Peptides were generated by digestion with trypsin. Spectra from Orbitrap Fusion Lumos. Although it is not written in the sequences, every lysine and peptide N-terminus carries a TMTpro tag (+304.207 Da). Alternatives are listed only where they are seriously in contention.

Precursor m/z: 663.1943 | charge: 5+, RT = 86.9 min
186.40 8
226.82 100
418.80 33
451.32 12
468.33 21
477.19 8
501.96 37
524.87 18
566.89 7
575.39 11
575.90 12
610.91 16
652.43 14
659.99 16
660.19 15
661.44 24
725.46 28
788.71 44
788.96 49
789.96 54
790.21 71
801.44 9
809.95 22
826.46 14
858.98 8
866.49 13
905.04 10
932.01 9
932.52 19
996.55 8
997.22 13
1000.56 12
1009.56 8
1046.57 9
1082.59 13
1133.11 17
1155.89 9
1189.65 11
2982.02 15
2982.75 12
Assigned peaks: y10³⁺ 501.96, y11²⁺ 809.95, y12²⁺ 866.49, y13²⁺ 932.01, y15²⁺ 1046.57, b2²⁺ 418.80, b3²⁺ 468.33, b4²⁺ 524.87, b5²⁺ 575.39, b6²⁺ 610.91, b7²⁺ 661.44, b8²⁺ 725.46, b11²⁺ 905.04, y11-NH3²⁺ 801.44, b5-NH3²⁺ 566.89, b7-H2O²⁺ 652.43, b5²⁺ isotope 575.90, y13²⁺ isotope 932.52
Potential peptides:
#1 KVVITATQMLDSMIKNPRPTR, firm, 99%
PTMs: only the fixed ones; Elemental formula: C127[13C]21H258N34[15N]6O39S2; Error: -1.6 ppm; Bonds covered: 10 of 20; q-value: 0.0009; Order not shown by the fragments: K1-V2, S12-R21